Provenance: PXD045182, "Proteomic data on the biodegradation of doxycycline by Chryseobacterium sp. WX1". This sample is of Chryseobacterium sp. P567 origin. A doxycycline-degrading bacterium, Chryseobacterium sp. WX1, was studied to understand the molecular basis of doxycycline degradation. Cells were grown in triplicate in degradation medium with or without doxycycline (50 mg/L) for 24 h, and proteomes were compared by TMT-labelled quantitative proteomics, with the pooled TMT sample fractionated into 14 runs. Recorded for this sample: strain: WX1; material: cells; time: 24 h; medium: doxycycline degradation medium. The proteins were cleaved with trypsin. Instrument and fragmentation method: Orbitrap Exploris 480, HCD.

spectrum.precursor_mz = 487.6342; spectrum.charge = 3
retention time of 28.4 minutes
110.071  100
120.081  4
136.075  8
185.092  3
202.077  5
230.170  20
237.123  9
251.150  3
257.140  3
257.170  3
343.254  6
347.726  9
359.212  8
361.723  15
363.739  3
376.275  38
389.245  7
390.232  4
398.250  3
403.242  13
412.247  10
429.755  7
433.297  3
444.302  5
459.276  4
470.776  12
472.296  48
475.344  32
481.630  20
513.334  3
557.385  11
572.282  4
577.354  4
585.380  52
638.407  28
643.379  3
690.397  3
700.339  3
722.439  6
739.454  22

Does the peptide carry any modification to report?
Yes, the peptide bears a TMT 6/10/11-plex tag on the N-terminus and a TMT 6/10/11-plex tag on K8.

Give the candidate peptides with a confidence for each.
* (tmt)-LEIHTYVK(tmt), very high

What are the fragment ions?
376.275 is y1, 475.344 is y2, 638.407 is y3, 739.454 is y4, 343.254 is b1, 472.296 is b2, 585.380 is b3, 722.439 is b4, 361.723 is b4 2+, 412.247 is b5 2+, 429.755 is y5-H2O 2+, 403.242 is b5-H2O 2+, 444.302 is a2, 557.385 is a3, 481.630 is parent-H2O 3+, 251.150 is internal IH, 110.071 is immonium H, 136.075 is immonium Y, 230.170 is intact tag

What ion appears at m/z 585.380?
mz=585.380; ion=b3; description=the first 3 residues (LEI), charge 1+

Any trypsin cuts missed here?
None were missed.

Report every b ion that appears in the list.
b1, b2, b3, b4 and b5.